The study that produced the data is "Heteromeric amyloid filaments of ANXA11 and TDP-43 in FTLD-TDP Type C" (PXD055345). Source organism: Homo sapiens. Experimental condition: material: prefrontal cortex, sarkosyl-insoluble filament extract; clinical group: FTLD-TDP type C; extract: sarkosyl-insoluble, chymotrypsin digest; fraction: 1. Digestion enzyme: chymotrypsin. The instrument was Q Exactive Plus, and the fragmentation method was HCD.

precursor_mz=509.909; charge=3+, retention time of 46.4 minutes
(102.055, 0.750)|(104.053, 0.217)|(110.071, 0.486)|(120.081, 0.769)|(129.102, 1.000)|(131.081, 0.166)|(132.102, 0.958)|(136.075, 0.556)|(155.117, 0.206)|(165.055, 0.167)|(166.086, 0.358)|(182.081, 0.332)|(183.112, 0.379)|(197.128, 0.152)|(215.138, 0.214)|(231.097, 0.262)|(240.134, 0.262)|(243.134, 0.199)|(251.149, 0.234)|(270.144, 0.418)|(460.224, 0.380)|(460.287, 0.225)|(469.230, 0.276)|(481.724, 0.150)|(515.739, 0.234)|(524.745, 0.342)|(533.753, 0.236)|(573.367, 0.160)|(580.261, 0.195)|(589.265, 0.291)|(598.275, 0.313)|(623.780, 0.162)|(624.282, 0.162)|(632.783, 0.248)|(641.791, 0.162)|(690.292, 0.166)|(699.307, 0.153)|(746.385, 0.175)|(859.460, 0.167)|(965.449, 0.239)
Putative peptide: EKYRDC[Carbamidomethyl]LTESNL - 0.90
PTMs: carbamidomethylation on C6
Calculated monoisotopic mass: 1526.7035 Da
Intensity explained: 36%
Bond coverage: 5 of 11
Species: Homo sapiens
Residues the ladder does not order: E1-L7
Peak annotations:
132.102  y1
965.449  b7
533.753  b8++
598.275  b9++
641.791  b10++
240.134  b2-H2O
524.745  b8-H2O++
589.265  b9-H2O++
632.783  b10-H2O++
690.292  b11-NH3++
102.055  a1
136.075  imm Y